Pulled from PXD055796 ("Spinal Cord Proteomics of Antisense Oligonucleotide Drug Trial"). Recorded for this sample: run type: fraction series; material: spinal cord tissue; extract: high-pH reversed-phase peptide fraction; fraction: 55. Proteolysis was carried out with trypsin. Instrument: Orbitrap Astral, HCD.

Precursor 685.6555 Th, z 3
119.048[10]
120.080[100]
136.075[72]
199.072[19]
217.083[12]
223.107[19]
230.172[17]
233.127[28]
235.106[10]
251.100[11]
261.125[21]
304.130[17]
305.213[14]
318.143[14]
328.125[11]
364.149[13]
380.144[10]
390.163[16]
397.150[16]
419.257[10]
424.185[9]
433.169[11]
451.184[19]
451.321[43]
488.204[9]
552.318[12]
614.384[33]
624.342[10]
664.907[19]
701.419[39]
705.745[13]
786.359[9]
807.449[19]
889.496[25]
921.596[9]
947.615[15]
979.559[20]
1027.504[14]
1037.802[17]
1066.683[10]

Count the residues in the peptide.
A total of 14 residues.

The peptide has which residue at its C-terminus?
K (lysine).

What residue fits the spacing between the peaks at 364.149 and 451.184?
A gap of 87.035 fits serine (S), residue mass 87.032.

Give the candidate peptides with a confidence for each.
- (+42.01)-SSFSYEPYYSTSYK(+304.21) (99%)

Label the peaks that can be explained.
y1 +K(+304.21) at 451.32; y2 +Y at 614.38; y3 +S at 701.42; y5 +ST at 889.50; b2 +(+42.01)-SS at 217.08; b3 +F at 364.15; b4 +S at 451.18; b2-H2O at 199.07; b4-H2O at 433.17; internal-PY-CO at 233.13; internal-SF at 235.11; internal-PY at 261.13; internal-SYE at 380.14; internal-PYY at 424.19; F immonium at 120.08; Y immonium at 136.08; whole tag at 305.21

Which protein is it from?
Neurofilament light polypeptide (NEFL, P07196), residues 2 to 15.

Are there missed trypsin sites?
No missed sites.